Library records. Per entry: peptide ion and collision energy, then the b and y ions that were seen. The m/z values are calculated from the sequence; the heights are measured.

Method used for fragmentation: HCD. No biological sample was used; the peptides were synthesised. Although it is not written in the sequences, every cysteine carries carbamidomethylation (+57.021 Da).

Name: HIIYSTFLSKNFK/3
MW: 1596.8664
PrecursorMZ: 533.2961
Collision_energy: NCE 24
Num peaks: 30
147.113 16 y1
251.150 41 b2
294.181 4 y2
312.179 8 y5++
364.234 9 b3
368.721 27 y6++
408.224 9 y3
431.727 6 b7++
442.255 23 y7++
488.269 3 b8++
492.779 9 y8++
527.298 38 b4
531.785 6 b9++
536.295 6 y9++
536.319 6 y4
614.330 10 b5
617.827 18 y10++
623.351 70 y5
652.854 3 b11++
674.369 100 y11++
715.377 27 b6
726.388 6 b12++
730.911 51 y12++
736.435 51 y6
862.446 30 b7
883.504 17 y7
975.530 3 b8
984.551 4 y8
1071.583 4 y9
1234.647 2 y10

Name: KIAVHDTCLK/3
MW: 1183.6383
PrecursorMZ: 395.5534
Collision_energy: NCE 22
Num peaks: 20
147.113 8 y1
242.186 1 b2
260.197 2 y2
275.179 12 b5++
332.692 5 b6++
383.216 2 b7++
387.184 32 y6++
412.292 6 b4
420.228 3 y3
436.718 14 y7++
463.232 6 b8++
472.237 52 y8++
519.774 8 b9++
521.275 16 y4
528.779 100 y9++
636.302 36 y5
773.361 9 y6
872.429 3 y7
925.456 1 b8
943.467 1 y8

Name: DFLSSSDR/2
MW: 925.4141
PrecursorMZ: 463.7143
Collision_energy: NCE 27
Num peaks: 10
175.119 7 y1
263.103 55 b2
290.146 1 y2
332.667 3 y6++
376.187 7 b3
377.178 5 y3
406.201 1 y7++
464.210 29 y4
551.242 100 y5
664.326 72 y6

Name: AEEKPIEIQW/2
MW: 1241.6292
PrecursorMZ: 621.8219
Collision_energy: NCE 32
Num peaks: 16
201.087 29 b2
205.097 67 y1
330.130 14 b3
333.156 18 y2
399.206 9 b7++
446.240 2 y3
455.748 2 b8++
458.225 11 b4
555.277 5 b5
668.361 17 b6
785.419 3 y6
797.404 100 b7
910.488 45 b8
913.514 3 y7
1038.547 20 b9
1042.557 6 y8

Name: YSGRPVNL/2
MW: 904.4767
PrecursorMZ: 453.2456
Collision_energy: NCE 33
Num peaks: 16
132.102 9 y1
232.616 1 b4++
246.145 5 y2
251.103 7 b2
281.143 1 b5++
330.677 1 b6++
345.213 1 y3
387.698 1 b7++
442.266 5 y4
464.225 10 b4
561.278 2 b5
598.367 1 y5
655.389 50 y6
660.346 14 b6
742.421 100 y7
774.389 20 b7

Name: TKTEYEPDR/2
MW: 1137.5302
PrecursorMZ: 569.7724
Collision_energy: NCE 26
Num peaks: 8
175.119 17 y1
230.150 44 b2
387.199 14 y3
516.241 6 y4
519.249 6 y8++
679.305 17 y5
808.347 23 y6
909.395 100 y7

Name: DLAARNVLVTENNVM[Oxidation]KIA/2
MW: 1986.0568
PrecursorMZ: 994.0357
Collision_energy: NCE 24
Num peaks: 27
331.234 8 y3
371.193 4 b4
478.269 7 y4
527.294 1 b5
577.338 1 y5
641.337 1 b6
691.381 1 y6
705.870 3 b13++
740.405 6 b7
755.405 6 b14++
805.424 5 y7
828.922 3 b15++
844.462 1 y15++
853.489 10 b8
879.980 3 y16++
892.970 8 b16++
934.466 2 y8
936.522 22 y17++
949.512 100 b17++
952.557 28 b9
1035.514 10 y9
1053.605 5 b10
1134.582 3 y10
1182.648 5 b11
1247.666 2 y11
1296.691 2 b12
1509.802 2 b14

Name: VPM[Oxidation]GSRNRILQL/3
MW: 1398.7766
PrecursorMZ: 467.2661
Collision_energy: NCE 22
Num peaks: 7
132.102 7 y1
197.128 3 b2
528.817 4 y9++
570.819 2 b10++
602.335 21 y10++
634.848 10 b11++
650.861 100 y11++